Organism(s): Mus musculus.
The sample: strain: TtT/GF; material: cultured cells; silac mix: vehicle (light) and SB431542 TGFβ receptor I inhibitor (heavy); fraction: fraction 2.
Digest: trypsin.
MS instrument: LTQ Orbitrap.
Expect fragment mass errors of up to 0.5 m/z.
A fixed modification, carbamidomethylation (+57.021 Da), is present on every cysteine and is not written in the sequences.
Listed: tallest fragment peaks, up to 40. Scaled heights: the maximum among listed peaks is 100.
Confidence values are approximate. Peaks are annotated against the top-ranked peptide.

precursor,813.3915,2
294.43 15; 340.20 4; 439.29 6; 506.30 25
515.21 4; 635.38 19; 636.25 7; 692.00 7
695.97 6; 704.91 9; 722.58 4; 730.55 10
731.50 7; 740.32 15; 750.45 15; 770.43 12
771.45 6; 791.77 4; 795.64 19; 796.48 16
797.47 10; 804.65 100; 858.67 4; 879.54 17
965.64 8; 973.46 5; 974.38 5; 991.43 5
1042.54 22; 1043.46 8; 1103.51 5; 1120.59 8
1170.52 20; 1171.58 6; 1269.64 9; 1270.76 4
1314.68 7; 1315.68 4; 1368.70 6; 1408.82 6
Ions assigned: 294.43 -> y2 | 506.30 -> y4 | 635.38 -> y5 | 750.45 -> y6 | 879.54 -> y7 | 1042.54 -> y8 | 1170.52 -> y9 | 1269.64 -> y10 | 1368.70 -> y11 | 991.43 -> b8 | 1120.59 -> b9 | 740.32 -> y12-H2O++ | 340.20 -> b3-NH3 | 439.29 -> b4-NH3 | 973.46 -> b8-H2O | 974.38 -> b8-NH3 | 1103.51 -> b9-NH3 | 1314.68 -> b11-H2O | 804.65 -> prec-H2O++ | 636.25 -> y5 isotope | 1043.46 -> y8 isotope | 1171.58 -> y9 isotope | 1270.76 -> y10 isotope
Suggested sequence: QEVVQYEDEPDLR(+6)
Conf.: 99%
Modifications: a heavy SILAC label on R13
Elemental formula: C63[13C]6H106N18O27
Theoretical neutral mass: 1624.7676 Da
Protein's organism: Mus musculus
Measured neutral mass: 1624.768 Da